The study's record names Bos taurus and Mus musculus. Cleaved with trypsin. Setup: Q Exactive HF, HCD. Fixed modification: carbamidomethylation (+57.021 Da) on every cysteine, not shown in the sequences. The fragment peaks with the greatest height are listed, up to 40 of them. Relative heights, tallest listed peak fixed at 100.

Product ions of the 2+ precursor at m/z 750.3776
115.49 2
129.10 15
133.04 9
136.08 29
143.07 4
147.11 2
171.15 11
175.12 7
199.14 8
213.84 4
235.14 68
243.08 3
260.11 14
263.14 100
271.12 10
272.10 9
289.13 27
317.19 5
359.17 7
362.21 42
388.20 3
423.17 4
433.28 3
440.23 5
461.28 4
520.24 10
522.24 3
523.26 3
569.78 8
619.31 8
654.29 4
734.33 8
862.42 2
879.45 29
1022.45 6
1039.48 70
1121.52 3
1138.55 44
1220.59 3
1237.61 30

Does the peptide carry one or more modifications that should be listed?
No modification to report.

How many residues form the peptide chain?
Number of residues: 12.

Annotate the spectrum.
y_1 +R at 175.12, y_4 +SNF at 523.26, y_5 +M at 654.29, y_7 +KP at 879.45, y_7^2+ at 440.23, y_8 +C at 1039.48, y_8^2+ at 520.24, y_9 +V at 1138.55, y_9^2+ at 569.78, y_10 +V at 1237.61, y_10^2+ at 619.31, b_2 +YV at 263.14, b_3 +V at 362.21, b_4 +V at 461.28, y_6-NH3 at 734.33, y_7-NH3 at 862.42, y_8-NH3 at 1022.45, y_9-NH3 at 1121.52, y_10-NH3 at 1220.59, a_2 at 235.14, a_4 at 433.28, VV-CO internal at 171.15, VV internal at 199.14, VC internal at 260.11, CK internal at 289.13, VVC internal at 359.17, VCK internal at 388.20, imm(C(cam)) at 133.04, imm(Y) at 136.08

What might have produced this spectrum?
YVVVCKPMSNFR
Conf.: 99%

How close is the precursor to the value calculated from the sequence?
The calculated m/z equals 750.3785; accordingly, the error equals -1.2 ppm.

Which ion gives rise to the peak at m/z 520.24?
The annotation at m/z 520.24 is y_8^2+, which stands for the last 8 residues (CKPMSNFR), charge 2+.

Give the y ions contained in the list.
y1, y4, y5, y7, y8, y9 and y10.